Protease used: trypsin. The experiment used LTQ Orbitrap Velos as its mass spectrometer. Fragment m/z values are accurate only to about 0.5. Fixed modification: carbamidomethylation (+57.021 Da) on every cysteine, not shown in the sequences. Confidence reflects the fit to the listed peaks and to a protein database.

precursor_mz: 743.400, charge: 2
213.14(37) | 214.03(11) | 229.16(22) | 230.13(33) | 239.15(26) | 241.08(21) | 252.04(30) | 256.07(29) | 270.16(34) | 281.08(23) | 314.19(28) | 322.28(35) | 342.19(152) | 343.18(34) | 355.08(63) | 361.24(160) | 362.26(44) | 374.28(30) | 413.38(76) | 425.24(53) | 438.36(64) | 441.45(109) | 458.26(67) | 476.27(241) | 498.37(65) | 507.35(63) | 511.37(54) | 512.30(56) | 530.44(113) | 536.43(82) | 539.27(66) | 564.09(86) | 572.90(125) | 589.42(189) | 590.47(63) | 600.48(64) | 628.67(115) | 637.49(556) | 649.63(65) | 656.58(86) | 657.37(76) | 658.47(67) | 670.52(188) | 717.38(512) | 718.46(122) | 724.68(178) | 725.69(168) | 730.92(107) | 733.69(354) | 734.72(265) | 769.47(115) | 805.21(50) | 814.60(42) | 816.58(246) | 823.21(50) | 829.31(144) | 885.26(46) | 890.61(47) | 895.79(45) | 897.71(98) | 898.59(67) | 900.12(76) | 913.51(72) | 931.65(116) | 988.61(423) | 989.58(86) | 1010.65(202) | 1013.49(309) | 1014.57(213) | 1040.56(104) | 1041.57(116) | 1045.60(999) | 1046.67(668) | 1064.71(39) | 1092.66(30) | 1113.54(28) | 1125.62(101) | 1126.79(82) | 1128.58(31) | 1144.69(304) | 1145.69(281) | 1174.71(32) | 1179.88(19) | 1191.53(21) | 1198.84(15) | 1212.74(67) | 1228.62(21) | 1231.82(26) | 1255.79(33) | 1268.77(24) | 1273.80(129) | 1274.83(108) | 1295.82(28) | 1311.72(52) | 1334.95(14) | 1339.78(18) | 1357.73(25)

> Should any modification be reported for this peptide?
No, none.

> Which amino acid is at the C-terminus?
Arginine, written R.

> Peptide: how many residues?
Residues: 14.

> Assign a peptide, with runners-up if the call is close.
VIVVSGDVQDEAVR
ID confidence: secure, 99%

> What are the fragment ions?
{"y5": 589.42, "y6": 717.38, "y7": 816.58, "y8": 931.65, "y9": 988.61, "y11": 1174.71, "y12": 1273.80, "y12++": 637.49, "b2": 213.14, "b5": 498.37, "b7": 670.52, "b8": 769.47, "b9": 897.71, "b12": 1212.74, "b13": 1311.72, "y8-H2O": 913.51, "y12-H2O": 1255.79, "y12-H2O++": 628.67, "y5 iso1": 590.47, "y6 iso1": 718.46, "b9 iso1": 898.59, "y9 iso1": 989.58, "y12 iso1": 1274.83}

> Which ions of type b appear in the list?
b2, b5, b7, b8, b9, b12 and b13.

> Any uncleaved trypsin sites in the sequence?
No, none.

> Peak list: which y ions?
y5, y6, y7, y8, y9, y11 and y12.